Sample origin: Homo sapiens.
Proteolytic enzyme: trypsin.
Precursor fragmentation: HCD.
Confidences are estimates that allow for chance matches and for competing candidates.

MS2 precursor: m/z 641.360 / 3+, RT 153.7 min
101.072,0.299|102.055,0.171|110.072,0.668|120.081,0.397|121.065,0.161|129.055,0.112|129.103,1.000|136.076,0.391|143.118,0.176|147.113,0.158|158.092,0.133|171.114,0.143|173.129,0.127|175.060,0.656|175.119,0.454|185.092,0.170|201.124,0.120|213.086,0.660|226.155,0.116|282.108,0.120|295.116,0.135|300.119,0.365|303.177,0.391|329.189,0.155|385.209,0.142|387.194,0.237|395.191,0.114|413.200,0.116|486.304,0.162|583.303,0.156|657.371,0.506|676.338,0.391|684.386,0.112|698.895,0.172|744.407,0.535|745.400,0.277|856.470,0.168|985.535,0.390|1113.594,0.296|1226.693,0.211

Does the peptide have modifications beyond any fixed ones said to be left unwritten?
No, nothing to report.

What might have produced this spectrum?
* IPDSIAVIQQLSPKEQR - 0.99

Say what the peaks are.
101.07 immonium Q, 102.06 immonium E, 158.09 y1-17, 175.12 y1, 282.11 int PDS-18, 300.12 int PDS, 303.18 y2, 329.19 y5(2+), 385.21 a4, 395.19 b4-18, 413.20 b4, 657.37 y5, 698.90 y12(2+), 744.41 y6, 856.47 y15(2+), 985.54 y8, 1113.59 y9, 1226.69 y10

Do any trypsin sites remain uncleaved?
1 missed, following K14.

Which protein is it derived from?
Sterile alpha motif domain-containing protein 9 (SAMD9, Q5K651), residues 847 to 863.

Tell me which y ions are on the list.
y1, y2, y5, y6, y8, y9, y10, y12 and y15.